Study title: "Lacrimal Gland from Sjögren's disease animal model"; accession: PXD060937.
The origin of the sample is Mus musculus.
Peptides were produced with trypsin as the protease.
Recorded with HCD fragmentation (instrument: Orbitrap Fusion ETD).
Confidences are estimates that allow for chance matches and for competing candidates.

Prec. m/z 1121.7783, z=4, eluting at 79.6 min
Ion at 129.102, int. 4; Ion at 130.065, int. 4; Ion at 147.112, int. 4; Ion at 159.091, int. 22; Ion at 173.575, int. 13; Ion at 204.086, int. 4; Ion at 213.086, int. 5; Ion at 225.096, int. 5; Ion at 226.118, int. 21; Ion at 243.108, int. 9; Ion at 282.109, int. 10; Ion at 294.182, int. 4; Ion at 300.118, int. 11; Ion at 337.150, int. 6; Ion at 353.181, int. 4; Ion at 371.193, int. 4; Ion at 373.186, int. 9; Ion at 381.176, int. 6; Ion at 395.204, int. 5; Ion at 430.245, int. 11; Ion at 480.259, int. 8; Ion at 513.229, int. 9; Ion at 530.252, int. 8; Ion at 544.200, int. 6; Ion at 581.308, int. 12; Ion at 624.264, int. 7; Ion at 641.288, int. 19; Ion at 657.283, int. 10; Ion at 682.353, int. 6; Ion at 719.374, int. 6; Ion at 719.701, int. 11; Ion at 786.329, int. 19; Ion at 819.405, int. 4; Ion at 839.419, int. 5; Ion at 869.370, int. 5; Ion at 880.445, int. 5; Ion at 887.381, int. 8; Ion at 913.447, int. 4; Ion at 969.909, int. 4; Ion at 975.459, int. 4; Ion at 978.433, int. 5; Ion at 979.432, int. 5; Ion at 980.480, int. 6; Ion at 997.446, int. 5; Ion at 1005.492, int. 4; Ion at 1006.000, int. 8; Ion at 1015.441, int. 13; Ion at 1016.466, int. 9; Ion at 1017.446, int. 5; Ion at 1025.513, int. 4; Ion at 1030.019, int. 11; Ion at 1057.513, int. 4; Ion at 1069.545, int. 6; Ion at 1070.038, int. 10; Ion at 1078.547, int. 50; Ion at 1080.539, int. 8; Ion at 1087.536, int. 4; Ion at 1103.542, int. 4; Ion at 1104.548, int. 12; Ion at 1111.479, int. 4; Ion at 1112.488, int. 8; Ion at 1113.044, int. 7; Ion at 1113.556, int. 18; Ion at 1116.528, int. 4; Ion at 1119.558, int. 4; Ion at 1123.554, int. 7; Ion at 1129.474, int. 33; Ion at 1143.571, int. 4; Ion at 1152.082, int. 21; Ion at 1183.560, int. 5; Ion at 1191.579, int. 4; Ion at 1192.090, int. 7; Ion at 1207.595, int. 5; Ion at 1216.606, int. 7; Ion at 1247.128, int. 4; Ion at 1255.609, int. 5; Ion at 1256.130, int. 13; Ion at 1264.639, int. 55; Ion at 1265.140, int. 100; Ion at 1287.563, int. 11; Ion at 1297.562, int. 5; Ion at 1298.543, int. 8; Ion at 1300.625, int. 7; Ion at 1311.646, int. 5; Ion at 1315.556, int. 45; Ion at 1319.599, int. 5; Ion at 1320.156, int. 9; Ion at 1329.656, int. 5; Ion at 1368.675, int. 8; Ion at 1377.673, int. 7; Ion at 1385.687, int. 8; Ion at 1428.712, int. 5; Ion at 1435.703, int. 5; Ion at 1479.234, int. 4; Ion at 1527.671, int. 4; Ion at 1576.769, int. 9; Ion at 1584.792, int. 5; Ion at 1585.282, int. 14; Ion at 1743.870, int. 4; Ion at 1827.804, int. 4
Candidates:
- HSGLC(mmts)LETQNWPDSVNQPQFPPALLRPGEEYNHTTWFK with an M+1 precursor [0.60]
- HSGLC(mmts)LETQNWPDSVNQPQ(deam)FPPALLRPGEEYNHTTWFK [0.15]
- HSGLC(mmts)LETQNWPDSVN(deam)QPQFPPALLRPGEEYNHTTWFK [0.10]
Observed mass: 4483.084 Da (M+1 peak)
Assignments (top candidate): 1265.140: y21^2 M+1, 1264.639: y21^2, 1078.547: y18^2, 1315.556: b11, 1129.474: b10, 159.091: imm W, 226.118: int(QP), 1152.082: y19^2, 786.329: b7, 641.288: int(PDSVNQ), 1585.282: y27^2 M+1, 1256.130: y21-NH3^2, 1015.441: b9, 581.308: y4, 1287.563: a11, 300.118: int(PDS), 1030.019: y17^2, 657.283: b6, 282.109: int(PDS-H2O), 1070.038: y18-NH3^2, 513.229: int(PDSVN), 243.108: int(QN), 373.186: int(PQF), 1320.156: y22-NH3^2, 480.259: y3, 1298.543: b11-NH3, 1385.687: y23^2, 887.381: b8, 1112.488: b10-H2O M+1, 682.353: y5, 544.200: b5, 719.374: y18^3, 1069.545: y18-H2O^2, 213.086: int(PD), 880.445: y14-H2O^2, 395.204: b4, 225.096: b2, 869.370: b8-H2O, 1297.562: b11-H2O, 1207.595: y20-NH3^2, 978.433: b17^2, 1584.792: y27^2, 819.405: y6, 969.909: b17-NH3^2, 129.102: y1-H2O, 1479.234: b26-H2O^2, 1143.571: y19-NH3^2, 294.182: y2, 1111.479: b10-H2O, 147.112: y1, 1827.804: b16